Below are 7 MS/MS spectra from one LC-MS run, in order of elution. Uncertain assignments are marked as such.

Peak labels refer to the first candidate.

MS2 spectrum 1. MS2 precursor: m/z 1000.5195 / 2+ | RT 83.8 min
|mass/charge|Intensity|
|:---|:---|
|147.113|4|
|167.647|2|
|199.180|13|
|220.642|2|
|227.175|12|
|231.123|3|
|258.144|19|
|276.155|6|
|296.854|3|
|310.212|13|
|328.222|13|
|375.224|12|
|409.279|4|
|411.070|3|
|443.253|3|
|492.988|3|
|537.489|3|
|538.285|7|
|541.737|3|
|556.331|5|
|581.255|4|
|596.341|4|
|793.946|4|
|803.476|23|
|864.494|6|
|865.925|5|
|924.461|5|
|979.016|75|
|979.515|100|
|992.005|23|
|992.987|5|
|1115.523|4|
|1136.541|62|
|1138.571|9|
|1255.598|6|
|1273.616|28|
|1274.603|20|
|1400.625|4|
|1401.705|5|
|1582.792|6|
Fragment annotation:
* 147.11 = y1
* 276.16 = y2
* 375.22 = y3
* 538.29 = y4
* 924.46 = y8
* 1136.54 = y10
* 1273.62 = y11
* 227.18 = b2
* 328.22 = b3
* 556.33 = b5
* 864.49 = b7
* 258.14 = y2-H2O
* 1255.60 = y11-H2O
* 310.21 = b3-H2O
* 409.28 = b4-H2O
* 199.18 = a2
* 992.01 = p-NH3 2+
Sequence: IITVEK(carb)HPDADSLYVEK
Match probability: 80%
Close rivals: (carb)-IITVEKHPDADSLYVEK [20%]
The doubt is over which residue is modified.

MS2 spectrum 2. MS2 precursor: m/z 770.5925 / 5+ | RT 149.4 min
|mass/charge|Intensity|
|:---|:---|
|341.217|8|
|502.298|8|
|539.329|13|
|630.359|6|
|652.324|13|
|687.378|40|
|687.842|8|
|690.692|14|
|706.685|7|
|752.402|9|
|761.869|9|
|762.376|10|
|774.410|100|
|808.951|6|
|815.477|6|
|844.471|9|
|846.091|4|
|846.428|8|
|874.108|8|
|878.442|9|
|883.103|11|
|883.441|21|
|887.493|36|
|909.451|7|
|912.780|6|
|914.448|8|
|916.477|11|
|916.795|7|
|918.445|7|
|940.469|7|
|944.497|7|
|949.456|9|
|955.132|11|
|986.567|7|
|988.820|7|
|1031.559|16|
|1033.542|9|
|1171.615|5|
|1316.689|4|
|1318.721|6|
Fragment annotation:
* 502.30 = y4
* 630.36 = y5
* 687.38 = y6
* 774.41 = y7
* 887.49 = y8
* 986.57 = y9
* 1318.72 = y12
* 955.13 = b26 3+
* 341.22 = int. QVI
Sequence: DTN(deam)GSQFFITTKPTPHLDGHHVVFGQVISGQEVVR
Match probability: 55%
Close rivals: something unlisted [45%]

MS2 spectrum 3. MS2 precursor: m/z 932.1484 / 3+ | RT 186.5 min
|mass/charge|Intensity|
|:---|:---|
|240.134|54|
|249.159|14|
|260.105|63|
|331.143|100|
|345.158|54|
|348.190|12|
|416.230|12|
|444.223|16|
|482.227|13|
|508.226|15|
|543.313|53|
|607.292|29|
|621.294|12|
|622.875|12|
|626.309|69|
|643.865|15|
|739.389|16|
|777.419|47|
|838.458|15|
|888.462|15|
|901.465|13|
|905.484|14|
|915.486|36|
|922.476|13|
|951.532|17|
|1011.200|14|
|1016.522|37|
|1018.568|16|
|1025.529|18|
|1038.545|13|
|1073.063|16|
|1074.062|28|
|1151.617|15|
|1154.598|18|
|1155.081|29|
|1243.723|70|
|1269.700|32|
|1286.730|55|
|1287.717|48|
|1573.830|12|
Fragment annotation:
* 543.31 = y5
* 777.42 = y7
* 905.48 = y8
* 1018.57 = y9
* 1286.73 = y11
* 643.87 = y11 2+
* 260.11 = b2
* 331.14 = b3
* 444.22 = b4
* 607.29 = b5
* 888.46 = y8-NH3
* 1269.70 = y11-NH3
* 416.23 = a4
* 345.16 = int. C(cam)AL
* 348.19 = int. ALY
* 508.23 = int. C(cam)ALY
Sequence: VC(cam)ALYIMAGTVDDVPK(carb)LQPHPGLEK
Match probability: 60%
Close rivals: (carb)-VC(cam)ALYIMAGTVDDVPKLQPHPGLEK [30%]
The doubt is over which residue is modified.

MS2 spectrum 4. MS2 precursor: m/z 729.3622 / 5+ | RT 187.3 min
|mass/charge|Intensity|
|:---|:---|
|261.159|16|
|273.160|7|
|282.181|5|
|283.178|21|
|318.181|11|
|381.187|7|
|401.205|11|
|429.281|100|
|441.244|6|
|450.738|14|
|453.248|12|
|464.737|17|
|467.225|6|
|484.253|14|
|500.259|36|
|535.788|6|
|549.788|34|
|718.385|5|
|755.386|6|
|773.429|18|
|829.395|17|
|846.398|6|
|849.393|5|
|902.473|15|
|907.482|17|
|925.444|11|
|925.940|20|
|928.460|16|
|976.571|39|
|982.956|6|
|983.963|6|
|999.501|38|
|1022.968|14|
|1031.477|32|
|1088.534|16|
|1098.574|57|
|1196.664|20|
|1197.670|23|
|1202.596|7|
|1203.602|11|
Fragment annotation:
* 429.28 = y4
* 773.43 = y7
* 902.47 = y8
* 1088.53 = y9
* 1202.60 = y10
* 846.40 = y14 2+
* 925.44 = y16 2+
* 982.96 = y17 2+
* 1031.48 = y18 2+
* 381.19 = b3
* 829.40 = b7
* 928.46 = b8
* 464.74 = b8 2+
* 999.50 = b9
* 500.26 = b9 2+
* 1098.57 = b10
* 549.79 = b10 2+
* 1022.97 = y18-NH3 2+
* 282.18 = int. AIP
* 283.18 = int. PGK
* 318.18 = int. FVA
* 484.25 = int. PTK(carb)N
* 925.94 = y16 2+ M+1
Sequence: KDHPFGFVAVPTK(carb)NPDGTMNLMNWEC(cam)AIPGKK
Match probability: 90%
Intensity explained: 71%

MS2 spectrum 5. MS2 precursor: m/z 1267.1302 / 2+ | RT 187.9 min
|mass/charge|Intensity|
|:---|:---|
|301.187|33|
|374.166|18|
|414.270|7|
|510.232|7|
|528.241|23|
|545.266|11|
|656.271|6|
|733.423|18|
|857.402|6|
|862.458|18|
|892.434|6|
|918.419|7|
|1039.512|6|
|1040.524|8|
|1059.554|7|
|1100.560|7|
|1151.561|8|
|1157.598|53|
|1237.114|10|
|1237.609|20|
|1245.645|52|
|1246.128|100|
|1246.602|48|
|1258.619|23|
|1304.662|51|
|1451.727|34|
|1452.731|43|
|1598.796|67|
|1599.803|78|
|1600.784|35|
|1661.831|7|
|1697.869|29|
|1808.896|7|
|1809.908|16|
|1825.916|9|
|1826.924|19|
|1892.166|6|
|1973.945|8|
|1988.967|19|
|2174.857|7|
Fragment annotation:
* 301.19 = y3
* 414.27 = y4
* 733.42 = y7
* 862.46 = y8
* 1100.56 = y10
* 1157.60 = y11
* 1304.66 = y12
* 1451.73 = y13
* 1598.80 = y14
* 1697.87 = y15
* 1825.92 = y16
* 1988.97 = y17
* 545.27 = b5
* 1808.90 = y16-NH3
* 528.24 = b5-NH3
* 918.42 = b8-NH3
* 1258.62 = p-NH3 2+
* 1452.73 = y13 M+1
* 1599.80 = y14 M+1
* 1826.92 = y16 M+1
Sequence: (carb)-STANKYQVFFFGTHETAFLGPK
Match probability: 90%
Close rivals: STANK(carb)YQVFFFGTHETAFLGPK [10%]
The doubt is over which residue is modified.
Intensity explained: 59%

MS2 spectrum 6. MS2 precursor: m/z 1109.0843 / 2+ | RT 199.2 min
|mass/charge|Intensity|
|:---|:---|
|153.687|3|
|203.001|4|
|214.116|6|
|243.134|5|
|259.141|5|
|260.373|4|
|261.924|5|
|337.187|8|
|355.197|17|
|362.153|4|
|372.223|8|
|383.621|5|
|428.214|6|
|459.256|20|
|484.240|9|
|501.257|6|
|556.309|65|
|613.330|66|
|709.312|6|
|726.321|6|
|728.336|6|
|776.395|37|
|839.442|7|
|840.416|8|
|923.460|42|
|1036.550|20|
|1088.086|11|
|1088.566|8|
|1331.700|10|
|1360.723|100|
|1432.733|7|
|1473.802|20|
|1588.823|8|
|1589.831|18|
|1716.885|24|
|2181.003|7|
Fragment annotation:
* 459.26 = y5
* 556.31 = y6
* 613.33 = y7
* 776.40 = y8
* 923.46 = y9
* 1036.55 = y10
* 1360.72 = y13
* 1473.80 = y14
* 1588.82 = y15
* 1716.89 = y17
* 259.14 = b2
* 372.22 = b3
* 501.26 = b4
* 355.20 = b3-NH3
* 484.24 = b4-NH3
* 840.42 = b8-NH3
* 243.13 = int. LE
Sequence: (carb)-KSLEGADLPNLLFYGPPGTGK
Match probability: 99%
Intensity explained: 78%

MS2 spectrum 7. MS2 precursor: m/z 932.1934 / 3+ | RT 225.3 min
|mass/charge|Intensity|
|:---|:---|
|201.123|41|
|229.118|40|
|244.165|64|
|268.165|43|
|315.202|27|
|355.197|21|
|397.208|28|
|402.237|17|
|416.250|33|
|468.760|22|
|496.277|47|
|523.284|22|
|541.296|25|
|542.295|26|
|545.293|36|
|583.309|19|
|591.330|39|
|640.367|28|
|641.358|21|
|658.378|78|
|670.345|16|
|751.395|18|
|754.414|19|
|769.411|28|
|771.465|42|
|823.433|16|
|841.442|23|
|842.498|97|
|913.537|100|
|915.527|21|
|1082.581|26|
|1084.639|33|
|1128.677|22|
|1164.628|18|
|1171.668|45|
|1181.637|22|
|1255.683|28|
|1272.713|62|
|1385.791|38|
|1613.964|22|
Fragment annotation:
* 244.17 = y2
* 315.20 = y3
* 416.25 = y4
* 545.29 = y5
* 658.38 = y6
* 771.47 = y7
* 842.50 = y8
* 913.54 = y9
* 1084.64 = y10
* 1171.67 = y11
* 1272.71 = y12
* 1385.79 = y13
* 229.12 = b2
* 397.21 = b4
* 496.28 = b5
* 583.31 = b6
* 670.35 = b7
* 769.41 = b8
* 640.37 = y6-H2O
* 1255.68 = y12-NH3
* 751.40 = b8-H2O
* 1164.63 = b12-H2O
* 1181.64 = b23-NH3 2+
* 201.12 = a2
* 268.17 = int. PAV
* 355.20 = int. PAVS
* 541.30 = int. PAVSSV
Sequence: VEPAVSSVVNSIQVLTSK(carb)AAILETAPK
Match probability: 99%
Intensity explained: 78%

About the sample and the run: Biological source: Homo sapiens. Allele-specific transcription factor binding at colorectal cancer risk SNPs was mapped by DNA pulldown of nuclear extracts from colorectal cancer cell lines with reference or alternate allele oligonucleotides, followed by quantitative proteomics. The design compares the two alleles of each SNP, with rs1800734 studied in most depth across three cell lines. Recorded for this sample: strain: LoVo. The protease here was trypsin. The spectra were recorded with HCD fragmentation.